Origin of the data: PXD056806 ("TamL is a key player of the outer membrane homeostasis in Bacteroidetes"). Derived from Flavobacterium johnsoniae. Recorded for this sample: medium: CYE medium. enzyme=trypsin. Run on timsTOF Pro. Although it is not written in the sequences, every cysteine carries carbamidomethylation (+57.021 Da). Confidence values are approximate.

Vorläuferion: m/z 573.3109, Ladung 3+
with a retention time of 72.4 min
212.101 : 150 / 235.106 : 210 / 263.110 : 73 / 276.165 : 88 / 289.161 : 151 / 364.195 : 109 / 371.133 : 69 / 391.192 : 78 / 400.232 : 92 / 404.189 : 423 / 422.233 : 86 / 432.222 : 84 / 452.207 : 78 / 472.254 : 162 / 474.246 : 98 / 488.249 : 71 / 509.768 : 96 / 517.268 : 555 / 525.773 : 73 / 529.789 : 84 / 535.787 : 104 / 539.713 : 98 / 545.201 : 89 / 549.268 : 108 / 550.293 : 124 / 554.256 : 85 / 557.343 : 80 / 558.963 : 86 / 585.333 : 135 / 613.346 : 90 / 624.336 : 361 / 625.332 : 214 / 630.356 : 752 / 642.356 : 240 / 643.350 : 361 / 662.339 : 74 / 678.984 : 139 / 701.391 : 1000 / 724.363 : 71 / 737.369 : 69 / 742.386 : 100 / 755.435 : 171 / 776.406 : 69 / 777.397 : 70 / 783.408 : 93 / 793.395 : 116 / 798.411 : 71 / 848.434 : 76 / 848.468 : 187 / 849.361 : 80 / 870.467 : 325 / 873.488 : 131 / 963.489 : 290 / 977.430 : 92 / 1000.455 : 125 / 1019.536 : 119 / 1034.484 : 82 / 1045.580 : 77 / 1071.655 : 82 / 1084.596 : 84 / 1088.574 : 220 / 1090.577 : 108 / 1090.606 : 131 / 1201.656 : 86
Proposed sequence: KQTNIGLDFALLDNR (0.50); or KQTNLGLDFALLDNR (0.50)
Neutral mass: 1716.911 Da
Identified fragments (best match):
289.161: y(2)
404.189: y(3)
472.254: b(4)
517.268: y(4)
529.789: y(9)-H2O²⁺
535.787: b(10)-H2O²⁺
557.343: a(5)
585.333: b(5)
624.336: b(6)-H2O
625.332: b(6)-NH3
630.356: y(5)
642.356: b(6)
701.391: y(6)
755.435: b(7)
848.468: y(7)
870.467: b(8)
963.489: y(8)
1088.574: b(10)
1201.656: b(11)